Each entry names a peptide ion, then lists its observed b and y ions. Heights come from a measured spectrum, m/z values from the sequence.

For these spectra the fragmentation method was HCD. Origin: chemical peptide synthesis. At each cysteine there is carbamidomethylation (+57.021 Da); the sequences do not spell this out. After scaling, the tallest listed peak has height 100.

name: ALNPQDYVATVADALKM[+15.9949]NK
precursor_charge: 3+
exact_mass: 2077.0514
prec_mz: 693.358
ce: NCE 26
147.113 1 [y1]
185.128 21 [b2]
261.156 1 [y2]
299.171 18 [b3]
360.707 1 [y6^2+]
408.191 1 [y3]
453.739 1 [y8^2+]
503.273 1 [y9^2+]
536.286 2 [y4]
553.797 1 [y10^2+]
589.316 4 [y11^2+]
638.850 2 [y12^2+]
649.370 1 [y5]
720.382 5 [y13^2+]
777.895 8 [y14^2+]
835.434 2 [y7]
841.925 6 [y15^2+]
890.451 100 [y16^2+]
906.471 3 [y8]
947.472 25 [y17^2+]
1005.540 2 [y9]
1106.587 2 [y10]
1177.625 2 [y11]
1276.693 1 [y12]

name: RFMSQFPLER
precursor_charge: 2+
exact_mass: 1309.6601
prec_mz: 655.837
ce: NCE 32
175.119 100 [y1]
304.162 3 [y2]
399.192 8 [b6^2+]
435.217 4 [b3]
447.718 9 [b7^2+]
514.298 21 [y4]
522.249 4 [b4]
650.308 33 [b5]
661.367 18 [y5]
789.425 5 [y6]
797.376 71 [b6]
876.457 14 [y7]
1007.498 46 [y8]
1007.513 46 [b8]
1136.556 64 [b9]
1154.566 46 [y9]

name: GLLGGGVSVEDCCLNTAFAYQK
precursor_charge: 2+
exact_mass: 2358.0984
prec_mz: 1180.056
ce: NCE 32
147.113 15 [y1]
171.113 26 [b2]
275.171 46 [y2]
284.197 16 [b3]
341.218 10 [b4]
398.240 8 [b5]
438.235 82 [y3]
455.261 31 [b6]
509.272 96 [y4]
554.330 25 [b7]
641.362 11 [b8]
656.340 100 [y5]
727.377 59 [y6]
740.430 5 [b9]
828.425 49 [y7]
869.473 3 [b10]
942.468 52 [y8]
984.500 3 [b11]
1055.552 22 [y9]
1144.530 2 [b12]
1215.583 25 [y10]
1304.561 2 [b13]
1375.613 32 [y11]
1490.640 33 [y12]
1619.683 52 [y13]
1718.751 15 [y14]
1805.783 39 [y15]
1904.852 5 [y16]
1961.873 3 [y17]

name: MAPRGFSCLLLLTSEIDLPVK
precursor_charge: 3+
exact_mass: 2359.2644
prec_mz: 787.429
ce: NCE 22
147.113 12 [y1]
203.085 56 [b2]
343.234 37 [y3]
456.318 10 [y4]
510.741 23 [b9^2+]
567.283 68 [b10^2+]
623.825 83 [b11^2+]
680.367 63 [b12^2+]
684.429 19 [y6]
730.891 32 [b13^2+]
774.407 11 [b14^2+]
813.472 14 [y7]
838.929 8 [b15^2+]
900.504 40 [y8]
952.984 14 [b17^2+]
1001.551 100 [y9]
1009.526 23 [b18^2+]
1114.635 57 [y10]
1133.559 31 [b10]
1227.719 25 [y11]
1246.644 20 [b11]

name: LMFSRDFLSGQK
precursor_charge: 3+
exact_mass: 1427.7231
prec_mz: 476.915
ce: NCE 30
147.113 11 [y1]
245.132 7 [b2]
275.171 2 [y2]
332.193 6 [y3]
419.225 10 [y4]
475.756 1 [y8^2+]
519.272 9 [y9^2+]
532.309 3 [y5]
577.787 1 [b10^2+]
592.807 100 [y10^2+]
658.327 45 [y11^2+]
679.377 3 [y6]
750.360 1 [b6]
794.404 1 [y7]
897.429 5 [b7]
1010.513 2 [b8]
1037.537 1 [y9]

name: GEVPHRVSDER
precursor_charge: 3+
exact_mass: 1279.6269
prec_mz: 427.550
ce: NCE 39
175.119 29 [y1]
187.071 37 [b2]
304.162 100 [y2]
381.199 5 [y6^2+]
449.728 22 [y7^2+]
489.244 1 [b9^2+]
498.254 44 [y8^2+]
506.221 3 [y4]
547.789 7 [y9^2+]
605.289 11 [y5]
761.390 1 [y6]

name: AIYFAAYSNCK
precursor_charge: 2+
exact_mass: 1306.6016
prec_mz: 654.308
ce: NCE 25
147.113 3 [y1]
185.128 41 [b2]
307.143 7 [y2]
348.192 48 [b3]
371.663 1 [y6^2+]
407.182 1 [y7^2+]
421.186 14 [y3]
480.716 4 [y8^2+]
495.260 12 [b4]
508.218 33 [y4]
562.247 25 [y9^2+]
566.297 11 [b5]
618.790 1 [y10^2+]
637.334 9 [b6]
671.282 49 [y5]
742.319 70 [y6]
800.398 3 [b7]
813.356 100 [y7]
887.430 1 [b8]
960.424 60 [y8]
1123.488 52 [y9]
1161.503 1 [b10]
1236.572 1 [y10]